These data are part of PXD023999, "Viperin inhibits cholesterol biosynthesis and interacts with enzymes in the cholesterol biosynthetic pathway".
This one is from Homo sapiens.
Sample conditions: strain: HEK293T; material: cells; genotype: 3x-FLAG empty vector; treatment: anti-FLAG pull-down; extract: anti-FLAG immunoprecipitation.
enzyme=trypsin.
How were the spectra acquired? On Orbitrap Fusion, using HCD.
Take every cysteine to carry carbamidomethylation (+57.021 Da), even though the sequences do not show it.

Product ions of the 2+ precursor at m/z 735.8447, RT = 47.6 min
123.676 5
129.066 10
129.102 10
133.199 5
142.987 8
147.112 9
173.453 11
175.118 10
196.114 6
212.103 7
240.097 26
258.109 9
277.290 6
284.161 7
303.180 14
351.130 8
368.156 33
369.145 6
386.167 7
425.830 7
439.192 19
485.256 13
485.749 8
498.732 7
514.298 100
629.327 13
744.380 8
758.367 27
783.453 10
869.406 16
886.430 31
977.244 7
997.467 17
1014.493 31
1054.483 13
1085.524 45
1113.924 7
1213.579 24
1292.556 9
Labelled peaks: 514.298 = y4, 1085.524 = y9, 368.156 = b3-H2O, 886.430 = y7, 1014.493 = y8, 758.367 = y6, 240.097 = b2-H2O, 1213.579 = y10, 439.192 = b4-H2O, 997.467 = y8-NH3, 869.406 = y7-NH3, 629.327 = y5, 175.118 = y1, 258.109 = b2, 386.167 = b3, 369.145 = b3-NH3
Sequences that fit:
- EQQAQQEDPIER (0.99)
Calculated mass: 1469.6746 Da | Precursor error: +0.1 ppm | Explained intensity: 68% | Bond coverage: 8 of 11 | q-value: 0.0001